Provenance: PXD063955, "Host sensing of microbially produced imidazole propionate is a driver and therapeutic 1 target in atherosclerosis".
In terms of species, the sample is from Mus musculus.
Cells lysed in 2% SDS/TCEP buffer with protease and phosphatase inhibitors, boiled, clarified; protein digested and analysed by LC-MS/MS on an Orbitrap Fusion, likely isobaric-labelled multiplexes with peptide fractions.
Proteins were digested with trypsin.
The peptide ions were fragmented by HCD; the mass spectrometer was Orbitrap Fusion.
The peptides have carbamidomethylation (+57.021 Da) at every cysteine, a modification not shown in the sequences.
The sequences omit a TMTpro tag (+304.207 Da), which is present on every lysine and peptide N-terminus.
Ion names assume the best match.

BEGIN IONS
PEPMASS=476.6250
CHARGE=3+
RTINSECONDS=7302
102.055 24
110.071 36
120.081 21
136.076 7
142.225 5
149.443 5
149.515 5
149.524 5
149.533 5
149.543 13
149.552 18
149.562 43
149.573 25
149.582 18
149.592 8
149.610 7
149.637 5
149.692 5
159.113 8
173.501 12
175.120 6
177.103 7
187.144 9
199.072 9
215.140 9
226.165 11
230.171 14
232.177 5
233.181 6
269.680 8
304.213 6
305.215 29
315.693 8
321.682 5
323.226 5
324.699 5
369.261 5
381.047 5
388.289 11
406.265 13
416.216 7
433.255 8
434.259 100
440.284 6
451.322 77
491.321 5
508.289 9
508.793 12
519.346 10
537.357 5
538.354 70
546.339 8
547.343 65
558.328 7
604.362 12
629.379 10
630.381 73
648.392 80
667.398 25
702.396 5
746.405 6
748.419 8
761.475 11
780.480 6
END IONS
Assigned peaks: 451.322 [y1], 226.165 [y1^2+], 538.354 [y2], 269.680 [y2^2+], 667.398 [y3], 780.480 [y4], 434.259 [b1], 547.343 [b2], 648.392 [b3], 761.475 [b4], 630.381 [b3-H2O], 406.265 [a1], 519.346 [a2], 187.144 [internal IT-CO], 215.140 [internal IT], 102.055 [E immonium], 305.215 [cleaved tag]
Plausible peptides:
* EITLESK (confidence 98%)
Modified residues: only the fixed ones
Chemical formula: C51[13C]14H112N10[15N]4O20
Monoisotopic mass: 1426.8528 Da
Bond coverage: 6 of 6
Protein's organism: Mus musculus
Observed mass: 1426.853 Da
Order not fixed by the main ion series: none